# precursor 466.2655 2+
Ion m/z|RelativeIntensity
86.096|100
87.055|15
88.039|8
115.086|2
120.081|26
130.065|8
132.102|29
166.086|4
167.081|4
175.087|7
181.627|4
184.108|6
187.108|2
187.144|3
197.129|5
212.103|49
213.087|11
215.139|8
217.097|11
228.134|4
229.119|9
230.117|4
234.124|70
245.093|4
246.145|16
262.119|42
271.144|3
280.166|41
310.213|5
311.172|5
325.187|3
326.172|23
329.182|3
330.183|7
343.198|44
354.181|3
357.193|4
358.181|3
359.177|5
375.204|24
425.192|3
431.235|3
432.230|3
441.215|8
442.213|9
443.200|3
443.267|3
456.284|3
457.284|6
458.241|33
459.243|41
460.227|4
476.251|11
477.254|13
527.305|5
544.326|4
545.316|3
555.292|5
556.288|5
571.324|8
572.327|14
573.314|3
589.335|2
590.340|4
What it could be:
1. NFLTLPNI: confident
Elemental formula: C44H70N10O12
Calculated monoisotopic mass: 930.5175 Da
Mass error: -1.1 ppm
Matched intensity: 66%
Order taken from the database: N1-F2
Fragment ions:
mz,ion
86.10,Imm-L/I
87.06,a1
120.08,Imm-F
132.10,y1
184.11,int. PN-CO
187.14,int. LT-CO
197.13,int. LT-H2O
212.10,int. PN
215.14,int. LT
228.13,y2-H2O
229.12,y2-NH3
234.12,a2
245.09,b2-NH3
246.15,y2
262.12,b2
325.19,y3-H2O
326.17,y3-NH3
343.20,y3
357.19,b3-H2O
375.20,b3
456.28,y4
458.24,b4-H2O
476.25,b4
571.32,b5-H2O
589.34,b5

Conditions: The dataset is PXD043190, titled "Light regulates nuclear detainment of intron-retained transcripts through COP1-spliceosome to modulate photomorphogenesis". Organism: Arabidopsis thaliana. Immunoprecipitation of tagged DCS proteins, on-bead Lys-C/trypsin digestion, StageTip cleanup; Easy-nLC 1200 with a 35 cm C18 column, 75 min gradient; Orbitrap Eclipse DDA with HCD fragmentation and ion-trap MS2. Recorded for this sample: genotype: DCS3 overexpression (HA tag); treatment: immunoprecipitation bait DCS3 (HA tag). Proteins were proteolysed with trypsin. The peptide ions were fragmented by HCD.